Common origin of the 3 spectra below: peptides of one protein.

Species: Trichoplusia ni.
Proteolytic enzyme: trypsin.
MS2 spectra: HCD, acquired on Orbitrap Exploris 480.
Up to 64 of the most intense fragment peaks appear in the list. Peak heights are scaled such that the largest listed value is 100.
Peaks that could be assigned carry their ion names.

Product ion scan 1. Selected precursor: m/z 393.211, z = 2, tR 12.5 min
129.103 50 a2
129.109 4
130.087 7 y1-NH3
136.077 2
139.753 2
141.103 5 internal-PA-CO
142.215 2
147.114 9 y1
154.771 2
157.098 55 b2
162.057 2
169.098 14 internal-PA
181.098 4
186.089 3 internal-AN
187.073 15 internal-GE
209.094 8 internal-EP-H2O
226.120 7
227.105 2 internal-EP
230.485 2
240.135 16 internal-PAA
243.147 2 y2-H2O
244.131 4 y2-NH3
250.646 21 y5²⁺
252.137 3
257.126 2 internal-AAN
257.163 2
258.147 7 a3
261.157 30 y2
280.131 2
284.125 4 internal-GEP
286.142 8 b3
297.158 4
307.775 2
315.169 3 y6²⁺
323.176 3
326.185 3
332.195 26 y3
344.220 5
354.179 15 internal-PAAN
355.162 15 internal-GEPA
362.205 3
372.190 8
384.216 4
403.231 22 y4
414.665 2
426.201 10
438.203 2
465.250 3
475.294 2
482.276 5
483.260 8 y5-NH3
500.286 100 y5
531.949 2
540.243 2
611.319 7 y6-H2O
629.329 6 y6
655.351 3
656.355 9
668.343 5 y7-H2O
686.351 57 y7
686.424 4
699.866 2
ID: VGEPAANK
Conf.: very high, 99%
Also possible: nothing close

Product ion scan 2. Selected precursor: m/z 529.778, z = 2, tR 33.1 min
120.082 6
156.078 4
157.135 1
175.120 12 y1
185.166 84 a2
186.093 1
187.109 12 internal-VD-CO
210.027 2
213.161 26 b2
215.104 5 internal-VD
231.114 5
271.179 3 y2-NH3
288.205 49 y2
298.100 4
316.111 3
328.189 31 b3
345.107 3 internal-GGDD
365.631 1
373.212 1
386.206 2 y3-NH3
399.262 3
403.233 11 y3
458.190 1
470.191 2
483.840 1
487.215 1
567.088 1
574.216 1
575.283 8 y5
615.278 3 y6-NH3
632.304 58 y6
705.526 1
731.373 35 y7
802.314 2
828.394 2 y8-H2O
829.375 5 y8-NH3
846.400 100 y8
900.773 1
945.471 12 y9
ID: LVDVGGDDLR
Conf.: very high, 99%
Also possible: nothing close

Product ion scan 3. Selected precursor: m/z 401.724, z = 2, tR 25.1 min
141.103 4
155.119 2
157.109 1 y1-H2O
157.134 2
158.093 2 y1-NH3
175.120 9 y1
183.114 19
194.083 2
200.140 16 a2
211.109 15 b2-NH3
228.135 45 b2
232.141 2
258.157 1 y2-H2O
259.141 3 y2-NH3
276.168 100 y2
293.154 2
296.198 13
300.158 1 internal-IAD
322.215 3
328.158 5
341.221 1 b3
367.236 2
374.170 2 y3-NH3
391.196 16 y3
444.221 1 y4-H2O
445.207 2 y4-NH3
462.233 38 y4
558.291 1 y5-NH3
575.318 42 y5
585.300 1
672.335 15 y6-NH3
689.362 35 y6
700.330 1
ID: LNIADTR
Conf.: very high, 99%
Also possible: nothing close

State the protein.
Uncharacterized protein LOC113494602 (LOC113494602, A0A7E5VKU7).

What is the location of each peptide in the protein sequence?
VGEPAANK (6-13), LNIADTR (14-20), LVDVGGDDLR (235-244).

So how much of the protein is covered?
Together they cover 25 out of 348 residues (7%).